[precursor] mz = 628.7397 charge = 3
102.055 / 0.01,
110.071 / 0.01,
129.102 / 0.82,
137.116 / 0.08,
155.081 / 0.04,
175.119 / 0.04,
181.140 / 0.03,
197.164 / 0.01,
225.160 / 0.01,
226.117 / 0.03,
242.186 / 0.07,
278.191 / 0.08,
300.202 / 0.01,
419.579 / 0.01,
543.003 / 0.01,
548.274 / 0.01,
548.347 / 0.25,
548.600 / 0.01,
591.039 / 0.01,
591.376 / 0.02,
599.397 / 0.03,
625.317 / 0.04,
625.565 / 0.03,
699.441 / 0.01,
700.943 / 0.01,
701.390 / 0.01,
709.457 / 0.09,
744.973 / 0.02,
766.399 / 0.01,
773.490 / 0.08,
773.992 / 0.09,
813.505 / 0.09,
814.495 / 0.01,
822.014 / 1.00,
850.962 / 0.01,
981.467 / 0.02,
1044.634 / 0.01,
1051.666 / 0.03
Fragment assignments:
mz,ion
175.119,y1
599.397,y5
300.202,y5(2+)
1051.666,y9
709.457,y12(2+)
744.973,y13(2+)
773.490,y14(2+)
822.014,y15(2+)
548.347,y15(3+)
591.039,y16(3+)
242.186,b2
700.943,y12-NH3(2+)
813.505,y15-NH3(2+)
225.160,b2-NH3
155.081,internal-PG
226.117,internal-PGA
591.376,y16(3+)+i
773.992,y14(2+)+i
Proposed peptide: LKPGAPLRPKLNPKKAR (strong)
Modifications: none; Elemental formula: C86H154N28O19; Monoisotopic mass: 1883.1945 Da; Share of listed intensity explained: 60%; Backbone bonds with an ion: 8 of 16; Protein match: Filamin-A (FLNA, P21333); Measured neutral mass: 1883.197 Da

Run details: The sample comes from Homo sapiens. Sample conditions: strain: MCF-7; material: cell lysate; method: SILAC, Q Exactive; silac pair: MCF-7 vs MCF-7 control. The proteins were cleaved with trypsin. The peptide ions were fragmented by HCD.